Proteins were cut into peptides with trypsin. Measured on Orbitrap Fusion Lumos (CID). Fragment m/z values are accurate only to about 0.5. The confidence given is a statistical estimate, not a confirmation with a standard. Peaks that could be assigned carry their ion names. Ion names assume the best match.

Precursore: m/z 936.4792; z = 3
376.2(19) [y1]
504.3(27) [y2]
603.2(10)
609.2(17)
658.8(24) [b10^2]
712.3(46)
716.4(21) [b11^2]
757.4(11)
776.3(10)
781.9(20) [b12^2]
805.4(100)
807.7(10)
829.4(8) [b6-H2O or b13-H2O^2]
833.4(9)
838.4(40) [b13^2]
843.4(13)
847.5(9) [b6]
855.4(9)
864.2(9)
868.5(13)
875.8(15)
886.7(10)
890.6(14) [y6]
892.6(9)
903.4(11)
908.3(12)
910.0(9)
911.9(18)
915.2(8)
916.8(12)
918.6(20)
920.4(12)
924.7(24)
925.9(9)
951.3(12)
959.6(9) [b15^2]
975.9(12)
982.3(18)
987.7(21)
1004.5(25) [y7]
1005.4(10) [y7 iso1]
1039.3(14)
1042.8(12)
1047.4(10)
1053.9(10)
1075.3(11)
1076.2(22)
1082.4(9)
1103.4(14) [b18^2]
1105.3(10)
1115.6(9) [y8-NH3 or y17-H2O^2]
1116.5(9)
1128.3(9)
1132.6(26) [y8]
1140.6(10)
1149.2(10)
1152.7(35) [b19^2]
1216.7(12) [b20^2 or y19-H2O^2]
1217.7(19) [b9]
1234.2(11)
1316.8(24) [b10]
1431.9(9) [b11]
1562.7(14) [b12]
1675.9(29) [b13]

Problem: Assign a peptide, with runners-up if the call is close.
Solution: (tmt)-AGTTWTQEIVDMIQNDGDVQK(tmt)
Estimated probability: 99%
Alternative assignments: -

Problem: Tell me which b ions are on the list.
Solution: b6, b9, b10, b11, b12, b13, b15, b18 and b19.

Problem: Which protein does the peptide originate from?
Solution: Sulfotransferase 1C1 (Sult1c1, P50237), residues 57 to 77; it is shared, with other genes numbering 1.

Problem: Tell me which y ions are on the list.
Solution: y1, y2, y6, y7 and y8.